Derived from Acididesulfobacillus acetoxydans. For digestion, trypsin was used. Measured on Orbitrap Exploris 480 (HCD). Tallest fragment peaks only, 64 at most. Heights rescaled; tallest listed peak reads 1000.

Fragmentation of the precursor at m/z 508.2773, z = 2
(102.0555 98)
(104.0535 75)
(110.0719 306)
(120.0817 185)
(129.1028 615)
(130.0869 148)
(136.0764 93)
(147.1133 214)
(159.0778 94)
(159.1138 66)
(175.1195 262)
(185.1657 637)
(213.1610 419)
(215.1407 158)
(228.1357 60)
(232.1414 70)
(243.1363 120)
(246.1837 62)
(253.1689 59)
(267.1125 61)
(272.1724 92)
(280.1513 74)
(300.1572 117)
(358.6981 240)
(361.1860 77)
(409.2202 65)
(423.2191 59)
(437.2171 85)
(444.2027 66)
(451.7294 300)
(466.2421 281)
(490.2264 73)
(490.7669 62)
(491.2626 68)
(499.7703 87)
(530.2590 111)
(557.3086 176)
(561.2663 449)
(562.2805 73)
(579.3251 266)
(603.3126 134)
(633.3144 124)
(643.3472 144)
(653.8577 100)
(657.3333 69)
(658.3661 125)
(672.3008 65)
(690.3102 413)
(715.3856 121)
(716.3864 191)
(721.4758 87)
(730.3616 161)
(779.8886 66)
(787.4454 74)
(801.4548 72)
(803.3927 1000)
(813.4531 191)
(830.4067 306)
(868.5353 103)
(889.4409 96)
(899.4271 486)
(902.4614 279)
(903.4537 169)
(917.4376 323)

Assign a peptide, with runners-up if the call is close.
IVLEAEEGR (prob. 99%)

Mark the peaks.
y1 (175.1195), y2 (232.1414), y3 (361.1860), y4 (490.2264), y5 (561.2663), y6 (690.3102), y7 (803.3927), y8 (902.4614), y8(2+) (451.7294), b2 (213.1610), y6-H2O (672.3008), a2 (185.1657), prec-NH3(2+) (499.7703), imm(E) (102.0555)

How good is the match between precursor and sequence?
The deviation from the calculated m/z of 508.2746 is +5.4 ppm.

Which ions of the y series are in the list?
y1, y2, y3, y4, y5, y6, y7 and y8.

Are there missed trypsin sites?
None were missed.